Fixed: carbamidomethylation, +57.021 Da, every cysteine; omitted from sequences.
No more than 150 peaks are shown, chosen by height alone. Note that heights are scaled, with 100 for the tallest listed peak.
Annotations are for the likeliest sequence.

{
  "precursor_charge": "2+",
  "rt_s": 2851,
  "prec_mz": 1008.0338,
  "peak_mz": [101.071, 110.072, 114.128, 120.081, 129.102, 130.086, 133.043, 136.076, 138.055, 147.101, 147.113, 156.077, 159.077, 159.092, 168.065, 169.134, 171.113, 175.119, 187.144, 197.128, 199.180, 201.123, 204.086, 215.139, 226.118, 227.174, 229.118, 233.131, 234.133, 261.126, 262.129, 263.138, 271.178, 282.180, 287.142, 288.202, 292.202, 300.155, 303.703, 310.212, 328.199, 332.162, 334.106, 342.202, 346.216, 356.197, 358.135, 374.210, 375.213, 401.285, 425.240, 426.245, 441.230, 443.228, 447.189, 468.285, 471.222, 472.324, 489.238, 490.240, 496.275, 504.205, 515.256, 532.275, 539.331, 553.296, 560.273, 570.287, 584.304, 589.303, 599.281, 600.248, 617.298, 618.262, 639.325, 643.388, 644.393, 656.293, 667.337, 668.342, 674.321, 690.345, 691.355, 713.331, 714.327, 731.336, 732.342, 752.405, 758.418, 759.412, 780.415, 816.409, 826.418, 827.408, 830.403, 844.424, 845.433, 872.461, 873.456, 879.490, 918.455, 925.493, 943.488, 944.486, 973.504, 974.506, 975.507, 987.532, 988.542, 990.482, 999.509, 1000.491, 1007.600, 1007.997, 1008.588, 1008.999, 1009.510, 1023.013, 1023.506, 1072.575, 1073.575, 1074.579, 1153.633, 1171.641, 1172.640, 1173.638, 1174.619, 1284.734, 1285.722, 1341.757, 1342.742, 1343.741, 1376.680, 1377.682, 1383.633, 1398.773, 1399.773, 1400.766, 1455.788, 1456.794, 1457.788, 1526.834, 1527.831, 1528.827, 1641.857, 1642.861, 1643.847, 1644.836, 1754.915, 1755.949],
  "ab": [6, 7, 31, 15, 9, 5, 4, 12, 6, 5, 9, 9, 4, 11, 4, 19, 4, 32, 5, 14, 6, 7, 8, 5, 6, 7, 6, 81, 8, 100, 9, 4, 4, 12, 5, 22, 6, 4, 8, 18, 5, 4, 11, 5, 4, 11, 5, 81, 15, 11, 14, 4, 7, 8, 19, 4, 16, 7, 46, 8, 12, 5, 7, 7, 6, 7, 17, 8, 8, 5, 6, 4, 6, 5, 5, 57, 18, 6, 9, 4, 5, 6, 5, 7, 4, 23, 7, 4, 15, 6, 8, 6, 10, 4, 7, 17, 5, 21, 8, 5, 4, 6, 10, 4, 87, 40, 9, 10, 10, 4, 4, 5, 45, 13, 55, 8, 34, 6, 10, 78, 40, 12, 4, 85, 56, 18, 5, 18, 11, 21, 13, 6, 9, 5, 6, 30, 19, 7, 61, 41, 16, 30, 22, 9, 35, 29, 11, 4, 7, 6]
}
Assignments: 175.12 (y1), 288.20 (y2), 401.29 (y3), 472.32 (y4), 643.39 (y6), 758.42 (y7), 872.46 (y8), 973.50 (y9), 1072.58 (y10), 1171.64 (y11), 1284.73 (y12), 1341.76 (y13), 1398.77 (y14), 1455.79 (y15), 1526.83 (y16), 1641.86 (y17), 1754.92 (y18), 261.13 (b2), 374.21 (b3), 489.24 (b4), 560.27 (b5), 617.30 (b6), 674.32 (b7), 731.34 (b8), 844.42 (b9), 943.49 (b10), 271.18 (y2-NH3), 1153.63 (y11-H2O), 197.13 (b2-CH4SO), 310.21 (b3-CH4SO), 356.20 (b3-H2O), 425.24 (b4-CH4SO), 471.22 (b4-H2O), 496.28 (b5-CH4SO), 553.30 (b6-CH4SO), 599.28 (b6-H2O), 667.34 (b8-CH4SO), 713.33 (b8-H2O), 826.42 (b9-H2O), 879.49 (b10-CH4SO), 925.49 (b10-H2O), 233.13 (a2), 346.22 (a3), 589.30 (a6), 171.11 (int(GI)), 199.18 (int(LL-CO)), 201.12 (int(VT)), 227.17 (int(LL)), 229.12 (int(LD)), 300.16 (int(LDA)), 342.20 (int(LLD)), 358.14 (int(DGNA)), 234.13 (a2 isotope), 262.13 (b2 isotope), 375.21 (b3 isotope), 426.25 (b4-CH4SO isotope), 490.24 (b4 isotope), 644.39 (y6 isotope), 668.34 (b8-CH4SO isotope), 732.34 (b8 isotope), 845.43 (b9 isotope), 944.49 (b10 isotope), 974.51 (y9 isotope), 975.51 (y9 2nd isotope), 1073.58 (y10 isotope), 1074.58 (y10 2nd isotope), 1172.64 (y11 isotope), 1173.64 (y11 2nd isotope), 1399.77 (y14 isotope), 1400.77 (y14 2nd isotope), 1456.79 (y15 isotope), 1457.79 (y15 2nd isotope), 1527.83 (y16 isotope), 1528.83 (y16 2nd isotope), 1642.86 (y17 isotope)
Plausible peptides: {"M[+15.9949]LLDAGGGIVVTNDGNAILR": "99%"}
Modifications: oxidation on M1
Molecular formula: C85H147N25O29S
Monoisotopic mass: 2014.0517 Da
Matched intensity: 70%
Cleavages seen: 17 of 19
Precursor neutral mass: 2014.053 Da

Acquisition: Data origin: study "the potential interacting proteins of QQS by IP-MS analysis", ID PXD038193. The sample material stems from Arabidopsis thaliana. Recorded for this sample: material: anthers; time: flower stage 12-15; genotype: wild type; extract: anti-FLAG immunoprecipitation. Digestion enzyme: trypsin. For these measurements the instrument was LTQ and fragmentation was done by HCD.